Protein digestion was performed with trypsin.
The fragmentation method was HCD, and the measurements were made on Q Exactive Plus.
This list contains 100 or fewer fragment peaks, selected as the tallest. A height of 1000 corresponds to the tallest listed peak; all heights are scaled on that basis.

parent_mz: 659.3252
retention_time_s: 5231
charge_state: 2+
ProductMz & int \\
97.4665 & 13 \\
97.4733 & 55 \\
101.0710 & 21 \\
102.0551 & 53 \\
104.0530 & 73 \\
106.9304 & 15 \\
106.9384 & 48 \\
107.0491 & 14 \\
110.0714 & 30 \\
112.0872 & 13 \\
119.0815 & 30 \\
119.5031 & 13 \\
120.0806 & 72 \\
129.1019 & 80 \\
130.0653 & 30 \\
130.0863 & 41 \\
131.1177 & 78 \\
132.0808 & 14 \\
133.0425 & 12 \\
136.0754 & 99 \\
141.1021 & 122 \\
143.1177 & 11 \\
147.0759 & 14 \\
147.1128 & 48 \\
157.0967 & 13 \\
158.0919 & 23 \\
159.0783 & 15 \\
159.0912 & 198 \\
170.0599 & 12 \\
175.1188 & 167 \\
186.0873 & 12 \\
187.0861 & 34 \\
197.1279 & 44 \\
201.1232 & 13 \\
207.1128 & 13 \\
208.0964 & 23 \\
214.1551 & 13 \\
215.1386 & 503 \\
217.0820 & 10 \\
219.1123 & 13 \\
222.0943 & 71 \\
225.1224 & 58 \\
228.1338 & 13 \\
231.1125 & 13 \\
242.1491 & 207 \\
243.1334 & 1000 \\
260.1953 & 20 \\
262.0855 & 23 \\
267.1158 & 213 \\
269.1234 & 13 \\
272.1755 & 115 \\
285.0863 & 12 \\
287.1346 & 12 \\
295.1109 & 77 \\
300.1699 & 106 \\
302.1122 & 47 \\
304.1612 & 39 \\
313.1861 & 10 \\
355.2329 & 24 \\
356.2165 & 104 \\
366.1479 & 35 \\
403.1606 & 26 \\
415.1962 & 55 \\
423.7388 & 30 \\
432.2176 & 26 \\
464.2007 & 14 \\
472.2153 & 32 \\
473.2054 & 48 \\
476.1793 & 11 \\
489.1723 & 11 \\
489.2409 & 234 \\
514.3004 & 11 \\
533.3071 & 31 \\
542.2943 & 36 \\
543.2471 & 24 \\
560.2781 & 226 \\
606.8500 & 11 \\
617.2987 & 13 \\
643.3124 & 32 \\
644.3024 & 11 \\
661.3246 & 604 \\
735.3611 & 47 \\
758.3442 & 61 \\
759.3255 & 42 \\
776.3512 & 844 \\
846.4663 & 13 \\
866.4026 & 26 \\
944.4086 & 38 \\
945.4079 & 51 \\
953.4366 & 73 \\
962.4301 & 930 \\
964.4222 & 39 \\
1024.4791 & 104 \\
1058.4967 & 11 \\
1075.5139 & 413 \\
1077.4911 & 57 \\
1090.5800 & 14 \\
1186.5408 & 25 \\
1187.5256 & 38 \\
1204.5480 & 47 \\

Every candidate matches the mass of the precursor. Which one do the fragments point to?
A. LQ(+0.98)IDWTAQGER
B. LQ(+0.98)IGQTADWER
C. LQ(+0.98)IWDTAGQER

C (LQ(+0.98)IWDTAGQER). Matches among the b and y ions: 10 for A, 7 for B and 13 for C.

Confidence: 90%
Could also be: LQ(+0.98)LWDTAGQER, 10%
Peak identities for the leading candidate: {"Imm-Q": 101.0710, "Imm-E": 102.0551, "Imm-R-NH3": 112.0872, "y1-NH3": 158.0919, "Imm-W": 159.0912, "y1": 175.1188, "internal GQ": 186.0873, "a2": 215.1386, "internal DT": 217.0820, "b2-H2O": 225.1224, "b2": 243.1334, "internal IW-CO": 272.1755, "y2-NH3": 287.1346, "internal IW": 300.1699, "internal WD": 302.1122, "y2": 304.1612, "b3": 356.2165, "internal WDT": 403.1606, "y3-NH3": 415.1962, "y3": 432.2176, "y4-NH3": 472.2153, "y8-NH3++": 473.2054, "y4": 489.2409, "a4": 514.3004, "b4": 542.2943, "y5-NH3": 543.2471, "y5": 560.2781, "y6-H2O": 643.3124, "y6-NH3": 644.3024, "y6": 661.3246, "y7-H2O": 758.3442, "y7-NH3": 759.3255, "y7": 776.3512, "y8-NH3": 945.4079, "y8": 962.4301, "y9-NH3": 1058.4967, "y9": 1075.5139, "y10-H2O": 1186.5408, "y10-NH3": 1187.5256, "y10": 1204.5480}